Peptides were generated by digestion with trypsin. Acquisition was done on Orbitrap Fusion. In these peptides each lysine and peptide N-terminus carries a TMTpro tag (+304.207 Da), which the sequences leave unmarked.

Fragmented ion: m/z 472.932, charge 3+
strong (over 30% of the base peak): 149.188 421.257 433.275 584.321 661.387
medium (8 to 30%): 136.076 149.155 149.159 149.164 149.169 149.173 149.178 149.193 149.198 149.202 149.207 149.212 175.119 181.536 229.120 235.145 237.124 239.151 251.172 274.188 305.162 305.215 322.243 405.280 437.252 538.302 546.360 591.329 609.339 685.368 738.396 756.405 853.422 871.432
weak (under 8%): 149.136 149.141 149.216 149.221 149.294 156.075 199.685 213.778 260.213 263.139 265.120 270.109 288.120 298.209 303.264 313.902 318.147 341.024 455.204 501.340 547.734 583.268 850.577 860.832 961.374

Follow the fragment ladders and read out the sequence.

A precursor at m/z 472.932 with charge 3+ means a neutral mass of 1415.774 Da.

y ions read from the C-terminal end; the starting point is water plus a proton (19.018):
y? 421.257: +402.239 = residues not identified by this step
y? 584.321: +163.064 = Y
y? 685.368: +101.047 = T
y? 756.405: +71.037 = A
y? 871.432: +115.027 = D
Step from the final y ion to the whole peptide (MH+): 545.35 = a mass that would fit L/I + Q, after taking off the terminal +304.21

The b ladder begins at 1.007 (a proton) and is read from the N-terminus:
b1 433.275: +432.268 = Q with the terminal +304.21
b2 546.360: +113.085 = L/I
b3 661.387: +115.027 = D

What the steps support is QLDATY<402.239>; they leave the rest open. Each L may be isoleucine.

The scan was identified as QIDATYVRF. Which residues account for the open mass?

402.239: VRF, 402.238 by calculation
Whole peptide: calculated 1415.773 Da, measured 1415.774.

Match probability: 0.99
Assigned peaks: {"y3": 421.257, "y4": 584.321, "y5": 685.368, "y6": 756.405, "y7": 871.432, "b1": 433.275, "b2": 546.360, "b3": 661.387, "y2-NH3": 305.162, "y6-H2O": 738.396, "y7-H2O": 853.422, "a1": 405.280, "internal DAT-H2O": 270.109, "internal DAT": 288.120, "immonium Y": 136.076, "whole tag": 305.215}